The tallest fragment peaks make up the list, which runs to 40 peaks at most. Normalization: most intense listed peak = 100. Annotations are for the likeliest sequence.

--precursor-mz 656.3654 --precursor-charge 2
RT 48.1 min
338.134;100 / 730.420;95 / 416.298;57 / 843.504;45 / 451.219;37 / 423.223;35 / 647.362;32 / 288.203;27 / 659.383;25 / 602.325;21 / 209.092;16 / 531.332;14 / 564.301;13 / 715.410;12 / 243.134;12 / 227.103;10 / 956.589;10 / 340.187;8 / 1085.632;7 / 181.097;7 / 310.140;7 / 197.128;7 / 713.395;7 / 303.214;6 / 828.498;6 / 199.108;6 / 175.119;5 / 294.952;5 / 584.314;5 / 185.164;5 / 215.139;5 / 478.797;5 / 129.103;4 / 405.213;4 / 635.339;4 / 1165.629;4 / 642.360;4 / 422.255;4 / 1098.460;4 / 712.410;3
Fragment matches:
y(2)+ +RK 303.214
y(3)+ +I 416.298
y(5)+ +QD 659.383
y(6)+ +A 730.420
y(7)+ +L 843.504
y(7)++ 422.255
y(8)+ +L 956.589
y(8)++ 478.797
y(9)+ +E 1085.632
b(2)+ +EP 227.103
b(10)+ 1165.629
y(1)-H2O+ 129.103
y(5)-NH3+ 642.360
y(6)-H2O+ 712.410
y(6)-NH3+ 713.395
b(2)-H2O+ 209.092
b(3)-H2O+ 338.134
b(4)-H2O+ 451.219
b(5)-H2O+ 564.301
b(6)-H2O+ 635.339
a(2)+ 199.108
prec-H2O++ 647.362
EL-CO internal 215.139
EL internal 243.134
PEL internal 340.187
Leading candidate: EPELLAQDIRK
Conf.: almost certain
Modified residues: none
Elemental formula: C57H98N16O19
Calculated monoisotopic mass: 1310.7194 Da
Bonds covered: 8 of 10
Protein: Epoxide hydrolase 1 (EPHX1, P07099)
Species: Homo sapiens
Residues whose order the peaks leave open: E1-P2, Q7-D8

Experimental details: The sample comes from Homo sapiens. The spectra were recorded with HCD fragmentation.